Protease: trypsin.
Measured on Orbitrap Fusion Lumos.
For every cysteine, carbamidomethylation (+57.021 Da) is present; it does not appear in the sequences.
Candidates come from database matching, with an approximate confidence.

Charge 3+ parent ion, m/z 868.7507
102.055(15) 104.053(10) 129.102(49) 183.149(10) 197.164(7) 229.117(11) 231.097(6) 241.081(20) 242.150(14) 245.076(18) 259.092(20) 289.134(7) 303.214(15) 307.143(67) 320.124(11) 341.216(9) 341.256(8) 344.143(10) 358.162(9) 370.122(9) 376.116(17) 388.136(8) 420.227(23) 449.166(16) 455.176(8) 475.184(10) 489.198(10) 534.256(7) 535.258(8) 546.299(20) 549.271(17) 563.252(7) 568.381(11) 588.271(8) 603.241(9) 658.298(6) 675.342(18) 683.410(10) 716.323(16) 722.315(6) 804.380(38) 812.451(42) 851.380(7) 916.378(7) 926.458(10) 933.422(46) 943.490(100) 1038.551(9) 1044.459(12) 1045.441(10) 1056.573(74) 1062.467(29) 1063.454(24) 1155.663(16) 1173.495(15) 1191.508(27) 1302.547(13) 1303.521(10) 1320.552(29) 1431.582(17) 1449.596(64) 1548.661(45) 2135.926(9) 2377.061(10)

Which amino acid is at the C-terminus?
K, that is, lysine.

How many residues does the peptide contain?
Residues: 21.

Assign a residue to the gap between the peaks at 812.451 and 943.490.
With a residue mass of 131.040, methionine (M) matches the gap of 131.039.

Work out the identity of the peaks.
102.06 is imm. E, 104.05 is imm. M, 129.10 is y1-H2O+, 229.12 is internal-VE, 231.10 is internal-EE-CO, 241.08 is internal-EE-H2O, 242.15 is internal-IQ, 245.08 is internal-DE, 259.09 is internal-EE, 303.21 is y2+, 341.22 is internal-VIQ, 341.26 is b3+, 344.14 is internal-VDE, 358.16 is internal-VEE, 370.12 is internal-EEE-H2O, 376.12 is internal-DEM, 388.14 is internal-EEE, 475.18 is internal-VDEM, 489.20 is internal-DEMI, 546.30 is y4+, 568.38 is b5+, 675.34 is y5+, 683.41 is b6+, 804.38 is y6+, 812.45 is b7+, 926.46 is b8-NH3+, 933.42 is y7+, 943.49 is b8+, 1044.46 is y8-H2O+, 1045.44 is y8-NH3+, 1056.57 is b9+, 1062.47 is y8+, 1173.50 is y9-H2O+, 1191.51 is y9+, 1302.55 is y10-H2O+, 1303.52 is y10-NH3+, 1320.55 is y10+, 1431.58 is y11-H2O+, 1449.60 is y11+, 1548.66 is y12+, 2135.93 is y17+, 2377.06 is y19+

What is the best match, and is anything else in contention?
KVIQVDEMIVEEEEEEENERK [99%]